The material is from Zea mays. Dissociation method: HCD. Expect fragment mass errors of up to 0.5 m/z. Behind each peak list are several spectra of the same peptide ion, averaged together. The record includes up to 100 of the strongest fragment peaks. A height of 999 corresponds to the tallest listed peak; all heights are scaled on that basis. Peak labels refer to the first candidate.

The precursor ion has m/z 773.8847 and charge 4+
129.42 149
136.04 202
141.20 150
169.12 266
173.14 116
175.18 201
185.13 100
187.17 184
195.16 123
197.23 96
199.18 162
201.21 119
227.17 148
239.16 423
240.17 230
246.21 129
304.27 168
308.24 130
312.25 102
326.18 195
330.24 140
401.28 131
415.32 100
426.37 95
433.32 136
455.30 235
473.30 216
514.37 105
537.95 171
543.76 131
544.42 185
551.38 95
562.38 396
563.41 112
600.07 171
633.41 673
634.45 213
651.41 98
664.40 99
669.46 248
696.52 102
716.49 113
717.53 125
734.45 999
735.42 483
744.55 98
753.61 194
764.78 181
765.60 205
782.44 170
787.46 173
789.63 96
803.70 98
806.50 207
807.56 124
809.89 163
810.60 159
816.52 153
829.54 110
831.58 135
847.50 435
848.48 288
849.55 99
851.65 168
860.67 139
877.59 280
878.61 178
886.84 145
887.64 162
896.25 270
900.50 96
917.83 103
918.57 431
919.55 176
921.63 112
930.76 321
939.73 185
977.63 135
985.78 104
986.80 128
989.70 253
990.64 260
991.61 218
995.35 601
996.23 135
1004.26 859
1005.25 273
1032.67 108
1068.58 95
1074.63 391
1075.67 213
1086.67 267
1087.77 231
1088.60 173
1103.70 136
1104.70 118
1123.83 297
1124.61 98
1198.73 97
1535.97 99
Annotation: 175.18 = y(1) +R, 304.27 = y(2) +E, 433.32 = y(3) +E, 562.38 = y(4) +E, 633.41 = y(5) +A, 734.45 = y(6) +T, 847.50 = y(7) +L, 918.57 = y(8) +A, 989.70 = y(9) +A, 1086.67 = y(10) +P, 239.16 = b(2) +TH, 326.18 = b(3) +S, 473.30 = b(4) +F, 669.46 = b(6) +PV, 782.44 = b(7) +L, 753.61 = b(14)(2+), 860.67 = b(16)(2+) +LT, 896.25 = b(17)(2+) +A, 939.73 = b(18)(2+) +S, 1004.26 = b(19)(2+) +E, 1123.83 = b(22)(2+) +PAA, 415.32 = y(3)-H2O, 829.54 = y(7)-H2O, 900.50 = y(8)-H2O, 308.24 = b(3)-H2O, 455.30 = b(4)-H2O, 651.41 = b(6)-H2O, 995.35 = b(19)-H2O(2+), 930.76 = b(27)(3+) or b(18)-H2O(2+), 563.41 = y(4) iso1, 634.45 = y(5) iso1, 735.42 = y(6) iso1, 848.48 = y(7) iso1, 1087.77 = y(10) iso1
Peptide matches:
1. THSFPVLSDSSPLHLTASEPAALTAEEER: 99%
Elemental formula: C134H210N36O48; Theoretical neutral mass: 3091.5098 Da; Share of listed intensity explained: 51%